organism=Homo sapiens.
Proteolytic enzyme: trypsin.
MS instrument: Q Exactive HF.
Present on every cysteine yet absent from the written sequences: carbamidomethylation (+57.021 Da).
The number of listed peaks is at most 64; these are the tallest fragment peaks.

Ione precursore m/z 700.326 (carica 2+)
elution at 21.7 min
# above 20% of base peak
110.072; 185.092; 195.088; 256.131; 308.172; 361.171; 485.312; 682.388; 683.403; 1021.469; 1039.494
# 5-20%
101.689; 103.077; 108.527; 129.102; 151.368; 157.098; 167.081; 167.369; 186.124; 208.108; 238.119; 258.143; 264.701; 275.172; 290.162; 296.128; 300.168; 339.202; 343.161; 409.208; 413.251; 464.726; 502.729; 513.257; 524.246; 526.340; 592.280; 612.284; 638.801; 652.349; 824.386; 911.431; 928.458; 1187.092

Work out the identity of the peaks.
361.171,y4
195.088,b2
308.172,b3
524.246,b5
652.349,b6
824.386,b8
911.431,b9
1039.494,b10
612.284,b12²⁺
343.161,y4-H2O
290.162,b3-H2O
1021.469,b10-H2O
638.801,b13-H2O²⁺
157.098,int(PS-CO)
167.081,int(PS-H2O)
185.092,int(PS)
186.124,int(KG)
238.119,int(PSA-H2O)
256.131,int(PSA)
258.143,int(EK)
110.072,imm. H

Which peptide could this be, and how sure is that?
HGLSEKGDSQPSAS
Confidence in the match: 99%
Lower-ranked matches: none close

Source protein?
OCIA domain-containing protein 2 (OCIAD2, Q56VL3), residues 141 to 154.

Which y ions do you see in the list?
y4.

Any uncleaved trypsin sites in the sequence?
Cleavage did not occur after K6; the total is 1.

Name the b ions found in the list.
b2, b3, b5, b6, b8, b9, b10 and b12.